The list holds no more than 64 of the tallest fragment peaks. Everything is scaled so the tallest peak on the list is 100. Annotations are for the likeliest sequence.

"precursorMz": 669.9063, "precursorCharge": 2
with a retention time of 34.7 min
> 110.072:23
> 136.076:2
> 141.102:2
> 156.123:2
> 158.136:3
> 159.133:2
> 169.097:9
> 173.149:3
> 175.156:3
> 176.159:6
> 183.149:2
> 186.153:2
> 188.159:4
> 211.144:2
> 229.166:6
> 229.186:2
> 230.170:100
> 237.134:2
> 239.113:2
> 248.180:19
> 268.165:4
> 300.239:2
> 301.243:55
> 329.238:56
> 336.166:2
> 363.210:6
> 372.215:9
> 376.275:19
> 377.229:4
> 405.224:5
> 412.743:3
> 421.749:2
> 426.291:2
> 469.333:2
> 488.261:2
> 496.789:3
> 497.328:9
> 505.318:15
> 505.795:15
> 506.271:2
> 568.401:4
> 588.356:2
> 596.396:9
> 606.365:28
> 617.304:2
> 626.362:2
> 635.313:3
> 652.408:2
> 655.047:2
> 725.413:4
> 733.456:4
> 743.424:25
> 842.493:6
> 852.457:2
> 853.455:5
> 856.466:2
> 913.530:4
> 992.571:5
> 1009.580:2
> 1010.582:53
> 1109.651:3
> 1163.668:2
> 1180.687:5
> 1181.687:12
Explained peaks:
ion	m/z
y(1) +K[+229.1629]	376.275
y(2) +E	505.318
y(3) +T	606.365
y(4) +H	743.424
y(4) 2+	372.215
y(5) +V	842.493
y(5) 2+	421.749
y(6) +A	913.530
y(7) +P	1010.582
y(7) 2+	505.795
b(1) +[+229.1629]-V	329.238
b(2) +P	426.291
b(3) +A	497.328
b(4) +V	596.396
b(5) +H	733.456
y(3)-H2O	588.356
y(4)-H2O	725.413
y(4)-H2O 2+	363.210
y(5)-H2O 2+	412.743
y(7)-H2O	992.571
y(7)-H2O 2+	496.789
a(1)	301.243
a(3)	469.333
a(4)	568.401
internal PA-CO	141.102
internal PA	169.097
internal VH	237.134
internal HT	239.113
internal PAV	268.165
internal PAVH	405.224
internal PAVHT	506.271
internal PAVHTE	635.313
immonium H	110.072
cleaved tag	230.170
Interpretation: [+229.1629]-VPAVHTEK[+229.1629] - high
Mods: a TMT 6/10/11-plex tag on the N-terminus and a TMT 6/10/11-plex tag on K8; Formula: C55[13C]8H105N13[15N]2O16; Share of listed intensity explained: 82%; Cleavages seen: 7 of 7; Protein's organism: Equus caballus; Neutral mass: 1337.798 Da

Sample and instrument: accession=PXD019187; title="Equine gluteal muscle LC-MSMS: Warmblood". The sample was sourced from Equus caballus. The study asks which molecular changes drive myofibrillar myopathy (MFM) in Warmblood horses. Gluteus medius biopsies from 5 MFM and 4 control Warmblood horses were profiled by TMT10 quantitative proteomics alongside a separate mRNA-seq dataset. The sample: strain: Warmblood; material: gluteus medius muscle; mixed groups: myofibrillar myopathy and control horses in one TMT10 set; extract: RIPA buffer protein extract, tryptic peptides. For digestion, trypsin was used. MS/MS acquired on Q Exactive HF.